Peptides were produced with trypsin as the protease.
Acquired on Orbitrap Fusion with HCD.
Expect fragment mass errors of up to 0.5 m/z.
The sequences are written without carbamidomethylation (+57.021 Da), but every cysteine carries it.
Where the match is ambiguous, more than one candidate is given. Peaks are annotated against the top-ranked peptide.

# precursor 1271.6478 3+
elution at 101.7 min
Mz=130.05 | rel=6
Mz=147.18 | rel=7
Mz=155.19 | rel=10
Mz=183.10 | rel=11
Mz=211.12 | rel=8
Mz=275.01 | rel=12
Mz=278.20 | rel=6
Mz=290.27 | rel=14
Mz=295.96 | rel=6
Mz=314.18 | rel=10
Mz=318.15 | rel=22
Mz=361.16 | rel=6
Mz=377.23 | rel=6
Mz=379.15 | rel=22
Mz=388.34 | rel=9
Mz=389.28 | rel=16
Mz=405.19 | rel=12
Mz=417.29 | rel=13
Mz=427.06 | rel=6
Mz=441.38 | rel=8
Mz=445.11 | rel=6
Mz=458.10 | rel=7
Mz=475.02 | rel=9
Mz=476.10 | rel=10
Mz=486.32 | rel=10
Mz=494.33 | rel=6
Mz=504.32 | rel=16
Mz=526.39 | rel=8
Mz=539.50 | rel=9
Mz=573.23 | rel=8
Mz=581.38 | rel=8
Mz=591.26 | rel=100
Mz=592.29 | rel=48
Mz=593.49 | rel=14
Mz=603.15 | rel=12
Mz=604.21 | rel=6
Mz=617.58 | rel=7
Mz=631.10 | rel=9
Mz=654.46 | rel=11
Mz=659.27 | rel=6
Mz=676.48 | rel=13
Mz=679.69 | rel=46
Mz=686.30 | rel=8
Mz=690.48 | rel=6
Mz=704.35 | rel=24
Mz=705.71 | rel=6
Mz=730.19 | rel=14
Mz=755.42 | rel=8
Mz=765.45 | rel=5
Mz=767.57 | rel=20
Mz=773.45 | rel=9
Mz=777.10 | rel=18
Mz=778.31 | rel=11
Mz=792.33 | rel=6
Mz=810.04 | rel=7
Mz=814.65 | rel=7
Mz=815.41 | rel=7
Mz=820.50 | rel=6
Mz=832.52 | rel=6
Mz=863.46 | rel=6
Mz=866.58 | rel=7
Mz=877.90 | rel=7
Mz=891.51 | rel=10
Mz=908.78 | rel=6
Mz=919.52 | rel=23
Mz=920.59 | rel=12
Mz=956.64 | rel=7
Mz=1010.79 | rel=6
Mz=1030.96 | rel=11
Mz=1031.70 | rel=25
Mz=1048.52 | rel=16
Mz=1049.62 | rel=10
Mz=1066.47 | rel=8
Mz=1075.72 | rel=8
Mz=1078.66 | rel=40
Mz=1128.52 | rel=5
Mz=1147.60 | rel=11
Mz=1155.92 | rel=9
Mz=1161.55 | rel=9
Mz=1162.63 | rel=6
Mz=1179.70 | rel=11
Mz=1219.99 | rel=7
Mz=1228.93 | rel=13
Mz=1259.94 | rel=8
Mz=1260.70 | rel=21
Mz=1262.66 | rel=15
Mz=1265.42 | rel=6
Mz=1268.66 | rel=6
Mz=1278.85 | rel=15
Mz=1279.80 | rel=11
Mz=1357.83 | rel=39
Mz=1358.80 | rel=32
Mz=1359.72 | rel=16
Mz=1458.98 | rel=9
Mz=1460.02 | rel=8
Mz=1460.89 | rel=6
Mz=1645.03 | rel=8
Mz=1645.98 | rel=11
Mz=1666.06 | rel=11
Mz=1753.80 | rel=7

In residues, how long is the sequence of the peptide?
It contains 35 residues.

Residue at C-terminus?
Lysine (K)

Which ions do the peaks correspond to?
147.18 → y1
278.20 → y2
379.15 → y3
494.33 → y4
591.26 → y5
704.35 → y6
832.52 → y7
919.52 → y8
1048.52 → y9
1147.60 → y10
1260.70 → y11
1357.83 → y12
679.69 → y12++
1458.98 → y13
730.19 → y13++
1645.03 → y14
1030.96 → y18++
486.32 → b5
908.78 → b9
1078.66 → b11
1179.70 → b12
1278.85 → b13
777.10 → b15++
1666.06 → b16
1228.93 → b23++
130.05 → y1-NH3
361.16 → y3-H2O
573.23 → y5-H2O
155.19 → b2-H2O
1161.55 → b12-H2O
631.10 → y11++ or b13-H2O++
592.29 → y5 M+1
920.59 → y8 M+1
1049.62 → y9 M+1
1162.63 → b12-H2O M+1
1279.80 → b13 M+1
1358.80 → y12 M+1
1460.02 → y13 M+1

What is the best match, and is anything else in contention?
TAALELATHGITVNCISPGYVWTPLVESQIPDTMK, 99%

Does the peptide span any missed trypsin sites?
Zero missed sites.

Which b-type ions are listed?
b5, b9, b11, b12, b13, b15, b16 and b23.

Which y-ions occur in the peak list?
y1, y2, y3, y4, y5, y6, y7, y8, y9, y10, y11, y12, y13, y14 and y18.